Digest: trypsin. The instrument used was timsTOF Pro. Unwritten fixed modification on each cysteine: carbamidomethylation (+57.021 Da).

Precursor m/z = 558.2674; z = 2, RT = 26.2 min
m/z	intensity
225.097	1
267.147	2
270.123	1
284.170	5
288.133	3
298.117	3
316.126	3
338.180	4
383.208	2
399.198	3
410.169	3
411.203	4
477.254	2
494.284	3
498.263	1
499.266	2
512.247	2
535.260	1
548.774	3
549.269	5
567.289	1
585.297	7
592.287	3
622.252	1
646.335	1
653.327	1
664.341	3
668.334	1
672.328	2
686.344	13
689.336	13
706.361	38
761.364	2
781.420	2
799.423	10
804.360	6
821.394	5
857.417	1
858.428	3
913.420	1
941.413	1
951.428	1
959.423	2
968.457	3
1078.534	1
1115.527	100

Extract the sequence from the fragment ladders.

Neutral mass 1114.520 Da (precursor m/z 558.2674, 2+).

y ladder (C-terminus first), start = water + proton (19.018):
y2 338.180: +319.162 = tentatively R + Y, order unknown
y3 494.284: +156.104 = R
y5 706.361: +212.077 = tentatively D + P, order unknown
y6 821.394: +115.033 = D
y7 968.457: +147.063 = F
Delta (MH+ - last y): 147.07 = F

b ions: N-terminus first, starting mass one proton (1.007):
b ion 410.169: +409.162 = an open gap
b ion 622.252: +212.083 = tentatively D + P, order unknown
b ion 941.413: +319.161 = tentatively R + Y, order unknown
From the final b ion to the full peptide (MH+, water subtracted): 156.10 = R

Across the two ladders, b 941.413 to the complement of y 338.180: 163.06 = Y

The steps fix FFD[212.083]RYR, where a mass stands for residues that they leave open.

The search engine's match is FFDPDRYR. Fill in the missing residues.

The gap of 212.083 is PD, calculated 212.080.
Total: 1114.520 Da calculated, 1114.520 Da from the precursor.

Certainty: 0.99
Fragment matches: 338.180 (y(2)), 494.284 (y(3)), 706.361 (y(5)), 821.394 (y(6)), 411.203 (y(6)++), 968.457 (y(7)), 410.169 (b(3)), 622.252 (b(5)), 941.413 (b(7)), 477.254 (y(3)-NH3), 592.287 (y(4)-NH3), 689.336 (y(5)-NH3), 804.360 (y(6)-NH3), 951.428 (y(7)-NH3), 267.147 (a(2)), 913.420 (a(7)), 549.269 (prec-H2O++), 1115.527 (prec)
Probably co-isolated: EWLTSVDHK (2+, m/z 557.78): 284.170 (y(2)), 316.126 (b(2)), 399.198 (y(3)), 498.263 (y(4)), 585.297 (y(5)), 686.344 (y(6))